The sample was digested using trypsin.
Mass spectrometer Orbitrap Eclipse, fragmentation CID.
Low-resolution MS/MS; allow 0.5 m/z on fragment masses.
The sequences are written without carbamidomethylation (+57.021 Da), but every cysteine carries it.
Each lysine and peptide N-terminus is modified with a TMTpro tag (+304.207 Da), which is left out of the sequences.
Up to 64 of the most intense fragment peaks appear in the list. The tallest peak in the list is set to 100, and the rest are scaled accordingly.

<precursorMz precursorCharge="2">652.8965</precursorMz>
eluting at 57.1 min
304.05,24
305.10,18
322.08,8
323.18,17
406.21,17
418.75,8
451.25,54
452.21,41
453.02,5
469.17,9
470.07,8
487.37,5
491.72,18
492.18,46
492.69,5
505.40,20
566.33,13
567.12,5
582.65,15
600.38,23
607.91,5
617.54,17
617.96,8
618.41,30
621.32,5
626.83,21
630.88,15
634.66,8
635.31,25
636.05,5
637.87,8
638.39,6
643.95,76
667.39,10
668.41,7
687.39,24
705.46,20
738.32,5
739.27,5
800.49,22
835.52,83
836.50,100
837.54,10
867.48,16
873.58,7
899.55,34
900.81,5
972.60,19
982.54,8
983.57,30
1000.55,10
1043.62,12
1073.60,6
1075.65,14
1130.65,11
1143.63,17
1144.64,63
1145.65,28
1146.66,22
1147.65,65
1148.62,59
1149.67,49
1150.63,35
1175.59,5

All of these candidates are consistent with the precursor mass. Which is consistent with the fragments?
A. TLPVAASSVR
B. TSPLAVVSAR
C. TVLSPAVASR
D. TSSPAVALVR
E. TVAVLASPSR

Choice C (TVLSPAVASR).

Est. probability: 0.99
Explained peaks:
- p-H2O^2, 643.95
- y9, 899.55
- b3, 618.41
- y7, 687.39
- y6 or b3-H2O, 600.38
- y8, 800.49
- b4, 705.46
- b2, 505.40
- b7, 972.60
- b1, 406.21
- b8, 1043.62
- b9, 1130.65
- b6, 873.58
- b2-H2O, 487.37